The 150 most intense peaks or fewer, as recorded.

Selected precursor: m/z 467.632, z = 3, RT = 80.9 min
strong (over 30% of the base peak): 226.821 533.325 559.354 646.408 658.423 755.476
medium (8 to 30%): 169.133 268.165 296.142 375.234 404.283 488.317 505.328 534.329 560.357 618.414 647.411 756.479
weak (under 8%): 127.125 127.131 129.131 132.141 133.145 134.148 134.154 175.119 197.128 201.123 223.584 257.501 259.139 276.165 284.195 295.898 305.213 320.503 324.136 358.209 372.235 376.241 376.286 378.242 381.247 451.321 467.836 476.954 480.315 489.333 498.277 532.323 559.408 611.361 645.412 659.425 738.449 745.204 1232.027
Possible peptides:
1. (tmtpro)-VEIPVALVTR: 50%
2. (tmtpro)-VELPVALVTR: 50%
Measured neutral mass: 1399.874 Da
Annotation (best match): 127.125 = reporter ion; 127.131 = reporter ion; 129.131 = reporter ion; 132.141 = reporter ion; 133.145 = reporter ion; 134.148 = reporter ion; 134.154 = reporter ion; 169.133 = internal-PV-28; 175.119 = y1; 197.128 = internal-PV; 201.123 = internal-VT; 259.139 = y2-17; 268.165 = internal-PVA; 276.165 = y2; 284.195 = internal-VAL; 305.213 = cleaved tag; 358.209 = y3-17; 375.234 = y3; 376.241 = y3 13C; 376.286 = a1; 378.242 = y7^2+; 381.247 = internal-IPVA; 404.283 = b1; 480.315 = internal-PVALV; 488.317 = y4; 505.328 = a2; 533.325 = b2; 534.329 = b2 13C; 559.354 = y5; 560.357 = y5 13C; 618.414 = a3; 646.408 = b3; 647.411 = b3 13C; 658.423 = y6; 659.425 = y6 13C; 738.449 = y7-17; 755.476 = y7; 756.479 = y7 13C

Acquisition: Species: Bdellovibrio bacteriovorus HD100. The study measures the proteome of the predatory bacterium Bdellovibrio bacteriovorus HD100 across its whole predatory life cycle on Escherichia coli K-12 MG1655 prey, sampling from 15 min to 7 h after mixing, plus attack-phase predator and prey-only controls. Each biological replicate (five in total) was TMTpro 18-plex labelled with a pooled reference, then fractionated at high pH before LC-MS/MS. The sample: strain: HD100 and K-12 MG1655; material: cell pellet; genotype: wild type; medium: Ca/HEPES buffer. The peptides come from proteins digested with trypsin. Spectra were acquired on Orbitrap Fusion Lumos.